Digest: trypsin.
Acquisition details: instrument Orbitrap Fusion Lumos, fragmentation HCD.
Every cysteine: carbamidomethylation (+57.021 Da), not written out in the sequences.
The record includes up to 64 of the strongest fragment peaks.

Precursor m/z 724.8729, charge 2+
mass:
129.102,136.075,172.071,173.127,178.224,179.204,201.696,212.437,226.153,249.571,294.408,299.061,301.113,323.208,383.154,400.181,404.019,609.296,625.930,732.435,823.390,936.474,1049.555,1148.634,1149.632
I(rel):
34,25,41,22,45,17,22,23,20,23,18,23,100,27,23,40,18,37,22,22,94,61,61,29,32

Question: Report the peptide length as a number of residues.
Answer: It has 13 residues.

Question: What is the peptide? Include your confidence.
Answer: NGEVLIVDEFTGR
ID confidence: 99%

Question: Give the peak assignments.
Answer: 172.071 (b2) | 301.113 (b3) | 383.154 (b4-NH3) | 400.181 (b4) | 609.296 (y5) | 823.390 (y7) | 936.474 (y8) | 1049.555 (y9) | 1148.634 (y10) | 1149.632 (y10 M+1)

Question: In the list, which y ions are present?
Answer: y5, y7, y8, y9 and y10.

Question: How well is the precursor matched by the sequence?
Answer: The calculated m/z comes out at 724.8726, for an error of +0.4 ppm.

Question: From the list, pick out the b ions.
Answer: b2, b3 and b4.

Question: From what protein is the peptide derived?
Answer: Protein translocase subunit SecA 1 (secA1, P71533), residues 308 to 320.